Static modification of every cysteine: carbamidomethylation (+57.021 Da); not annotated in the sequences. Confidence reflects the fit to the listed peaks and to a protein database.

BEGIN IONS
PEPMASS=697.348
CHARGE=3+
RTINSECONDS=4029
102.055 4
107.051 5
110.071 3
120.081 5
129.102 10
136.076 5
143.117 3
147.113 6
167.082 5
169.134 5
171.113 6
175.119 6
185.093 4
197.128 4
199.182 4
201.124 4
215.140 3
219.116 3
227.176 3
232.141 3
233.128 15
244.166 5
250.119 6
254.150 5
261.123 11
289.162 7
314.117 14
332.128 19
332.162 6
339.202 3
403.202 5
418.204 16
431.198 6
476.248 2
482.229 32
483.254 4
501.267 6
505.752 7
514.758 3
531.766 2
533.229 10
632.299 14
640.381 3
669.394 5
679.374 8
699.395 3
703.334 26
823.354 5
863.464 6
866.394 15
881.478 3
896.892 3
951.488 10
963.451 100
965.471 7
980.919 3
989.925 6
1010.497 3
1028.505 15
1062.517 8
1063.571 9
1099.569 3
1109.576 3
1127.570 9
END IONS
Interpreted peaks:
175.119  y1
232.141  y2
289.162  y3
418.204  y4
533.229  y5
632.299  y6
703.334  y7
866.394  y8
963.451  y9
482.229  y9^2
1062.517  y10
531.766  y10^2
501.267  b5
881.478  b9
1028.505  b10
514.758  b10^2
1127.570  b11
339.202  b3-H2O
483.254  b5-H2O
679.374  b7-H2O
863.464  b9-H2O
1010.497  b10-H2O
505.752  b10-H2O^2
1063.571  b11-CH4SO
1109.576  b11-H2O
143.117  int AV-CO
167.082  int SP-H2O
169.134  int PV-CO
171.113  int AV
185.093  int SP
197.128  int PV
233.128  int PY-CO
261.123  int PY
314.117  int PSM[Oxidation]-H2O
332.128  int PSM[Oxidation]
332.162  int PYA
431.198  int VPSM[Oxidation]
102.055  imm E
136.076  imm Y
Peptide: KLDGSPVPSM[Oxidation]VPYAVDEGGR
Match probability: 0.99
Modifications: oxidation on M10
Calculated monoisotopic mass: 2089.0150 Da
Backbone bonds with an ion: 12 of 19

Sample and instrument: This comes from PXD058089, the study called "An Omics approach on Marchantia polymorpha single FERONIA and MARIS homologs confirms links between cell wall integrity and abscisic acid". Species: Marchantia polymorpha. The sample: run type: fraction series; material: thallus with rhizoids; pooled conditions: Tak-1, Tak-2, Mpfer-1, Mpmri-1; extract: strong cation exchange fractionation; fraction: SCX fraction 7. Peptides were generated by digestion with trypsin. Note that the data were acquired on Q Exactive Plus with HCD fragmentation.